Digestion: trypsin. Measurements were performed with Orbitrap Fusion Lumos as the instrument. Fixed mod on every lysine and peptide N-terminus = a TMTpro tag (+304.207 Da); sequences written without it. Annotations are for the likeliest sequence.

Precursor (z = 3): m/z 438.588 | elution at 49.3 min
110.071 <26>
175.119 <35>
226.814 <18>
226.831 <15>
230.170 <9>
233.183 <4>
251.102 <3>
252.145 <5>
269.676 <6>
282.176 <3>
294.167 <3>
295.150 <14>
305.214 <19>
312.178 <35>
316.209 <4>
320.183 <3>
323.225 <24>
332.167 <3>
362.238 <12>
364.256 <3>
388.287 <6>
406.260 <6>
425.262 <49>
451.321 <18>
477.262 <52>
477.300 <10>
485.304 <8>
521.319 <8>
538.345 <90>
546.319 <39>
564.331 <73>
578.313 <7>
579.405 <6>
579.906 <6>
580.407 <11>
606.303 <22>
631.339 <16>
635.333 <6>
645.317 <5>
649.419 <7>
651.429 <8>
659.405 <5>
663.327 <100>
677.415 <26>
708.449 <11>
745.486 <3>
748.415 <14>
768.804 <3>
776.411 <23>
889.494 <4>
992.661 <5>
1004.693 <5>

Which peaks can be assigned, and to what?
110.071 = imm H | 175.119 = y1 | 269.676 = y4++ | 294.167 = y2-H2O | 295.150 = y2-NH3 | 305.214 = tag ion | 312.178 = y2 | 362.238 = b1 | 425.262 = y3 | 477.262 = b2 | 521.319 = y4-NH3 | 538.345 = y4 | 578.313 = a3 | 606.303 = b3 | 635.333 = a4 | 645.317 = b4-H2O | 651.429 = y5 | 663.327 = b4 | 708.449 = y6 | 748.415 = a5 | 776.411 = b5 | 889.494 = b6

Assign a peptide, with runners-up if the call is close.
- GDEGILLHR 0.99

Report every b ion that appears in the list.
b1, b2, b3, b4, b5 and b6.

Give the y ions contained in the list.
y1, y2, y3, y4, y5 and y6.

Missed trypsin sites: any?
There are none.